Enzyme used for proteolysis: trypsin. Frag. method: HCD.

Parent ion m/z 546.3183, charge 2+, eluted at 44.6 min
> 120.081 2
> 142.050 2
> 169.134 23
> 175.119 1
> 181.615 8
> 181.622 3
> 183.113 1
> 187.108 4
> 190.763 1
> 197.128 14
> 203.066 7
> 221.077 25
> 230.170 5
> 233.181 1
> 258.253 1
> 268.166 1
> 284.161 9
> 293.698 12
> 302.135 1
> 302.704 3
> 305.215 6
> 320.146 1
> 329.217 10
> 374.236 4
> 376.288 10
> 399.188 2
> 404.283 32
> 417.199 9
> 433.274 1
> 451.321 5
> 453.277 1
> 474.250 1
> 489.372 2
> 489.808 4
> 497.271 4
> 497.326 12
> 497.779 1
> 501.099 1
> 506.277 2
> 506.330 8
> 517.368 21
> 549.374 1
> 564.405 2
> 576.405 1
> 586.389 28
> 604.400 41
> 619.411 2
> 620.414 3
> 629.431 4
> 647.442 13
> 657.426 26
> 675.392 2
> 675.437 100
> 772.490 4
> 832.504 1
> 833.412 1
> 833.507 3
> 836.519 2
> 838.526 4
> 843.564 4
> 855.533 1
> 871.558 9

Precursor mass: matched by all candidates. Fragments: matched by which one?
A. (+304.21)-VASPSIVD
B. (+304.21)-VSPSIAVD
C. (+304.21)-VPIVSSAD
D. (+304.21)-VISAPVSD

D ((+304.21)-VISAPVSD).

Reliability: almost certain
Explained peaks: 169.134 = int. PV-28 | 187.108 = int. VS | 197.128 = int. PV | 203.066 = y_2-18 | 221.077 = y_2 | 268.166 = int. APV | 284.161 = int. PVS | 302.135 = y_3-18 | 305.215 = cleaved tag | 320.146 = y_3 | 376.288 = a_1 | 399.188 = y_4-18 | 404.283 = b_1 | 417.199 = y_4 | 489.372 = a_2 | 517.368 = b_2 | 576.405 = a_3 | 586.389 = b_3-18 | 604.400 = b_3 | 647.442 = a_4 | 657.426 = b_4-18 | 675.437 = b_4 | 772.490 = b_5 | 843.564 = a_6 | 871.558 = b_6